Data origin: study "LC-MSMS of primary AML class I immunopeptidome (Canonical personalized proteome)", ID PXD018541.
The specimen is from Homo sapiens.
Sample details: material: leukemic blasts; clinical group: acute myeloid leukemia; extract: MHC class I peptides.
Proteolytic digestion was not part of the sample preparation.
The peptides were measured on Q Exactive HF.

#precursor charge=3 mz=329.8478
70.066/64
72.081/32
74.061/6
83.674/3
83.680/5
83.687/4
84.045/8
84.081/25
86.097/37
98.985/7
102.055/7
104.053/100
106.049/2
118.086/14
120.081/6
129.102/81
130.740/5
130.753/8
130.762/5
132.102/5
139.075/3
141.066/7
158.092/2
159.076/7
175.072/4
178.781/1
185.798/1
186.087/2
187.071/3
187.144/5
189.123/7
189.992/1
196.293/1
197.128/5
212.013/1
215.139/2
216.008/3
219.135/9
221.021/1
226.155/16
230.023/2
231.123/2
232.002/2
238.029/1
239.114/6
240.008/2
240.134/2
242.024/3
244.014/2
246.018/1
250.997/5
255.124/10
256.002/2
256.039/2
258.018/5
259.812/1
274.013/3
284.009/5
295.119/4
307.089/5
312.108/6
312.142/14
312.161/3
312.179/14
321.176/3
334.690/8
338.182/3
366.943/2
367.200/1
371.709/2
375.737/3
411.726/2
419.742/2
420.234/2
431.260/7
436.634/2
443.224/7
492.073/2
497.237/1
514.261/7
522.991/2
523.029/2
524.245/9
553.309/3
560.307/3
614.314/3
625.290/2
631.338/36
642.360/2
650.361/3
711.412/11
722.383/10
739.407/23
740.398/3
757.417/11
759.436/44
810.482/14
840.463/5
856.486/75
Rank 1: MPKAEKNAV (confidence 99%)
PTMs: none | Theoretical neutral mass: 986.5219 Da | Source protein: Inosine triphosphate pyrophosphatase (ITPA, Q9BY32) | Position in protein: 167-175 | Protein's organism: Homo sapiens | Measured neutral mass: 986.522 Da
Fragment ions:
y1+	118.086
y2+	189.123
y4+	431.260
y5+	560.307
y6+	631.338
y7+	759.436
y8+	856.486
y6-NH3+	614.314
y7-NH3++	371.709
y8-H2O++	419.742
y8-NH3++	420.234
int NA-CO	158.092
int NA	186.087
int PK	226.155
int AEKN	443.224
imm P	70.066
imm V	72.081
imm E-H2O	84.045
imm K-NH3	84.081
imm E	102.055
imm M	104.053